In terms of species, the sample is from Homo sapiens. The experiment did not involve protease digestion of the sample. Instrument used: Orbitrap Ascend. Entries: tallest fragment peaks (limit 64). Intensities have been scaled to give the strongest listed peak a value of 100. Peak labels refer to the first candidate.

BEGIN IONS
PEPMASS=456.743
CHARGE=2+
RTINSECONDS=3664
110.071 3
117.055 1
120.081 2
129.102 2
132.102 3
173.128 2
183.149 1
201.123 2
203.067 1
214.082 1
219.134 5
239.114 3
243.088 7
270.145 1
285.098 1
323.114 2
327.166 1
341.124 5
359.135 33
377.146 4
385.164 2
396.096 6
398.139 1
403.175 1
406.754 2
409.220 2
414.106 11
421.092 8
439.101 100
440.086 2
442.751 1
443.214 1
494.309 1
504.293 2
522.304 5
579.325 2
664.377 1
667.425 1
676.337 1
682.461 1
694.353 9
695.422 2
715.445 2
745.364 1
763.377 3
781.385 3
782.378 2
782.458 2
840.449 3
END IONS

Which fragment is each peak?
694.353  b7
219.134  y2
522.304  b5
132.102  y1
781.385  b8
763.377  b8-H2O
239.114  b2
110.071  imm H
409.220  b4
504.293  b5-H2O
579.325  b6
201.123  y2-H2O
494.309  a5
676.337  b7-H2O

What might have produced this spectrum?
HTIGIGDSI (confidence 99%)

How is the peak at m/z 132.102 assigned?
The m/z 132.102 peak is y1, meaning the last residue (I), charge 1+.

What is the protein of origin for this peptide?
DNA-directed RNA polymerase II subunit RPB1 (POLR2A, P24928), residues 685 to 693.

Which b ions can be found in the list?
b2, b4, b5, b6, b7 and b8.

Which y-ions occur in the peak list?
y1 and y2.